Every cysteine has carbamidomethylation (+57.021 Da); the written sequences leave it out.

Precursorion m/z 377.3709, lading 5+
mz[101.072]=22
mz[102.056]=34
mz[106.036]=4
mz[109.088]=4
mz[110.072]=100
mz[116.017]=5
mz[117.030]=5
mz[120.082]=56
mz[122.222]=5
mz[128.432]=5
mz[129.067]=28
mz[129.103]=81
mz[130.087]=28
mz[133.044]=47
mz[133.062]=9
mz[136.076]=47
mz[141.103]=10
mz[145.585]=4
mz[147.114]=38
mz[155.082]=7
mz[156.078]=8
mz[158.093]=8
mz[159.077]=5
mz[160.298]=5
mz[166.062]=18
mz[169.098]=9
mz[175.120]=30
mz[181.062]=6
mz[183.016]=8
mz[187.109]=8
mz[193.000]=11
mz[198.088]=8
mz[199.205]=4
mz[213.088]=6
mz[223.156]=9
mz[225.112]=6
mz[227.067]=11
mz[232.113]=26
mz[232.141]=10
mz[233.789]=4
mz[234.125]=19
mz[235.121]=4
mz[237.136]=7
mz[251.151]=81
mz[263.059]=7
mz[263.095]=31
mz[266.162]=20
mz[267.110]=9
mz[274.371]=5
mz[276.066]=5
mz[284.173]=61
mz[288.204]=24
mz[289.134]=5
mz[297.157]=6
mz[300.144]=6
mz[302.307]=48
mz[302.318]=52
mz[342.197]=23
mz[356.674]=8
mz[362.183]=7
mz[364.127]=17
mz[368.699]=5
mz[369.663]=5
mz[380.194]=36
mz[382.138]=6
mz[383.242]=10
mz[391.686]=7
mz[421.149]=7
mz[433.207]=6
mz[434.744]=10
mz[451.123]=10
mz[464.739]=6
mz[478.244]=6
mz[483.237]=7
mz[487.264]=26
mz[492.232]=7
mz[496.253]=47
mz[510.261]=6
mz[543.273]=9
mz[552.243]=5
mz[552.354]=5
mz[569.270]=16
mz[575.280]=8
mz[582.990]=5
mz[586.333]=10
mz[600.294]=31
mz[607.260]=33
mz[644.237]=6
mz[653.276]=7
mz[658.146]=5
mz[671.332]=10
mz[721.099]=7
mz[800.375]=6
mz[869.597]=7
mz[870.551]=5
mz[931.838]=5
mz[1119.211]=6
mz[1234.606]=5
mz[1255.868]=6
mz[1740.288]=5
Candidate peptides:
* LHEN[+0.9840]GQDCKEAGCVHK, 0.90
Chemical formula: C75H119N25O28S2
Monoisotopic mass: 1881.8098 Da
Precursor mass error: +4.4 ppm
Intensity explained: 42%
Backbone bonds with an ion: 11 of 15
Protein match: Metalloendopeptidase (TLL2, F1MF35)
Protein positions: 769-784
Species: Bos taurus
Residues the ladder does not order: L1-H2, N4-G5, Q6-C8
Assignments: 147.114 is y1, 284.173 is y2, 383.242 is y3, 543.273 is y4, 600.294 is y5, 671.332 is y6, 800.375 is y7, 464.739 is y8 2+, 251.151 is b2, 380.194 is b3, 552.243 is b5, 129.103 is y1-H2O, 130.087 is y1-NH3, 266.162 is y2-H2O, 391.686 is y7-H2O 2+, 362.183 is b3-H2O, 223.156 is a2, 364.127 is internal HEN[+0.9840]-H2O, 382.138 is internal HEN[+0.9840], 101.072 is immonium Q, 102.056 is immonium E, 110.072 is immonium H, 133.044 is immonium C(cam)

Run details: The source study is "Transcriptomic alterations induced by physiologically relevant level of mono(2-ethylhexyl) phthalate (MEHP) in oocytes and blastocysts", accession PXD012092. Species sampled: Bos taurus. The study tests whether a physiologically relevant residual level of MEHP (20 nM) during in vitro maturation of bovine oocytes alters the oocytes and the blastocysts derived from them. The oocytes were matured with or without MEHP for 22 h, and a feasibility proteomic comparison was made on pools of 200 mature oocytes per group (control and MEHP). The sample: material: in vitro matured oocytes (pool of 200). Cleavage enzyme: trypsin. Acquisition was done on Q Exactive.